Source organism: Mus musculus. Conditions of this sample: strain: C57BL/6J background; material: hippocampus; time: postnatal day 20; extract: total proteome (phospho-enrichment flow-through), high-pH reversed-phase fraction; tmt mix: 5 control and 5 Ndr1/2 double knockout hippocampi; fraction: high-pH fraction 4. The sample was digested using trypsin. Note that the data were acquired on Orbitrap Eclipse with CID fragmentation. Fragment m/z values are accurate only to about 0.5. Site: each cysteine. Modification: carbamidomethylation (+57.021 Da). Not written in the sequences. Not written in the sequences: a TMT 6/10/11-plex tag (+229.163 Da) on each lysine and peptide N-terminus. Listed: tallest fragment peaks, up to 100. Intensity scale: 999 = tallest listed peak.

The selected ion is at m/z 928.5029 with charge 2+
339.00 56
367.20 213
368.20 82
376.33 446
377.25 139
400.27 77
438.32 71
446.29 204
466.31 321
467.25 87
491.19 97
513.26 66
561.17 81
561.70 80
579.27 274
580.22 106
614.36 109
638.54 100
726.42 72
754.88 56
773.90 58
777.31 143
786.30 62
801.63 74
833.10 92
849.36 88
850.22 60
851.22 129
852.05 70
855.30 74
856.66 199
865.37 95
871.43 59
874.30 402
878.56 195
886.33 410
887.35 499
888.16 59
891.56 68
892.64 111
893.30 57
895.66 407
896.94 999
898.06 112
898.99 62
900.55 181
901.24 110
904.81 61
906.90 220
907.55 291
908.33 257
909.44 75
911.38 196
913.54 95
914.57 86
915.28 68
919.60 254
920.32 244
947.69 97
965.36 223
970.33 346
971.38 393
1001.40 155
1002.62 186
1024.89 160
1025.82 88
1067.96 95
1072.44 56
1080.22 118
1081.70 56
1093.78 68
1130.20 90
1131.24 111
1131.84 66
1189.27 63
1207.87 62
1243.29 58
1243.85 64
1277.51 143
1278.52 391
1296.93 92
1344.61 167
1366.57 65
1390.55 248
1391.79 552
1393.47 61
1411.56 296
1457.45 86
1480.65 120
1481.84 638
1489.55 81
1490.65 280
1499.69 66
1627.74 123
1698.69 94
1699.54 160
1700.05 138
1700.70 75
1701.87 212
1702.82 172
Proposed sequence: HVLFEDTFFDK
Certainty: confident
Elemental formula: C83[13C]8H132N16[15N]2O23 | Intensity explained: 23% | Bond coverage: 8 of 10 | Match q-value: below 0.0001 | From protein: Synaptic vesicle glycoprotein 2B (Sv2b, Q8BG39) | Location: 466-476 | Taxon: Mus musculus | Precursor neutral mass: 1854.991 Da | Residues whose order the peaks leave open: T7-F9
Matched peaks: {"y1": 376.33, "y2": 491.19, "y5": 886.33, "y6": 1001.40, "y8": 1277.51, "y9": 1390.55, "y10": 1489.55, "b1": 367.20, "b2": 466.31, "b3": 579.27, "b4": 726.42, "b5": 855.30, "b6": 970.33, "b10": 1480.65, "b3-18": 561.17, "a1": 339.00, "a2": 438.32, "prec-18^2+": 919.60, "y1 iso1": 377.25, "b2 iso1": 467.25, "b3 iso1": 580.22}